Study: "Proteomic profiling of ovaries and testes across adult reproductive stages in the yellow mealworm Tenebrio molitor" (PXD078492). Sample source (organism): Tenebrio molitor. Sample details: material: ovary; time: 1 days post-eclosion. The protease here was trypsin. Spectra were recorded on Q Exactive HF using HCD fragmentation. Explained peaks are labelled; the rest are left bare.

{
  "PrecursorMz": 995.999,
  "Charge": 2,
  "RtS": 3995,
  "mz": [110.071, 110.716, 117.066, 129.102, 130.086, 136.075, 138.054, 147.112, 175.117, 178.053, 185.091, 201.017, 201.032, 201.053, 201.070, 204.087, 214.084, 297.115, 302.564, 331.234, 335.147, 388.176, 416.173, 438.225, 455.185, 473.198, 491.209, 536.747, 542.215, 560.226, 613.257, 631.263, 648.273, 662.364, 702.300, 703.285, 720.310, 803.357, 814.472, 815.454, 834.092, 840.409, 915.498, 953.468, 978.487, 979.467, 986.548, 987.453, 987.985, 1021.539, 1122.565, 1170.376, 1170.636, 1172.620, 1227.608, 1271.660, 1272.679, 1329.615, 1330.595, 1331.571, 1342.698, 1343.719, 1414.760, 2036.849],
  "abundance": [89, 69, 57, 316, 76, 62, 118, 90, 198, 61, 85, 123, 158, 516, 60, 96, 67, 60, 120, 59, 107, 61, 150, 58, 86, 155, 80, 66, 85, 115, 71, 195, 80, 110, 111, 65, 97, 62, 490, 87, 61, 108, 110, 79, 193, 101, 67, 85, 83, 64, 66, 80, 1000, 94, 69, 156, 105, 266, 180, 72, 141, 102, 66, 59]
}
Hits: none found
Neutral mass: 1989.983 Da